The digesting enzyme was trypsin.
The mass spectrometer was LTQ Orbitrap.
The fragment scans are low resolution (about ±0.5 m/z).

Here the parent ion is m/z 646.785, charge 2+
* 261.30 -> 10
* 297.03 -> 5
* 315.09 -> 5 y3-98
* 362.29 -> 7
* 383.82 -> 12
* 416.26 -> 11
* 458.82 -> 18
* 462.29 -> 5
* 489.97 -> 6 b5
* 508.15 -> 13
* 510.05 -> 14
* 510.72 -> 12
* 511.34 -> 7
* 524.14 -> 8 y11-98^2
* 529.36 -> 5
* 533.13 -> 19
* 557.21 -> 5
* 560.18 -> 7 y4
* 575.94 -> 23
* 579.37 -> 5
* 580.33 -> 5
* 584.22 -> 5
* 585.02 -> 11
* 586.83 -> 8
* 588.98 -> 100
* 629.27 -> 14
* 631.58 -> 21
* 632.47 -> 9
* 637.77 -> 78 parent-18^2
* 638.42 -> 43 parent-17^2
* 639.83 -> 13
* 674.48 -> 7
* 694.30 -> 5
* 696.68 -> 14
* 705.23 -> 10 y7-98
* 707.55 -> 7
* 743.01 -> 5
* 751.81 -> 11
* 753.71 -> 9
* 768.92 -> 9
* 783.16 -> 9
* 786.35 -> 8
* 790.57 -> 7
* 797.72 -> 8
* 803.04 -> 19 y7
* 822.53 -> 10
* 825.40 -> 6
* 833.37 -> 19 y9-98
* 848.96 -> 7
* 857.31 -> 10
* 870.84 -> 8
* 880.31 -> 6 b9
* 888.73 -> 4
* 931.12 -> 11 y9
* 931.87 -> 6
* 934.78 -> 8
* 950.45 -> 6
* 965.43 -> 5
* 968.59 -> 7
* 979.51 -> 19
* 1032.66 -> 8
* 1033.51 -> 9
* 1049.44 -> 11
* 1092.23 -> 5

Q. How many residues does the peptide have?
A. 12 residues.

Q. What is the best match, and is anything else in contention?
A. M[+15.9949]LTGAGSVM[+15.9949]VS[+79.9663]K - 95%

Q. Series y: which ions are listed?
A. y4, y7 and y9.

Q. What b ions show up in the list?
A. b5 and b9.

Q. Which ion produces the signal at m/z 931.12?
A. You are looking at y9 at m/z 931.12, which corresponds to the last 9 residues (GAGSVMVSK), charge 1+.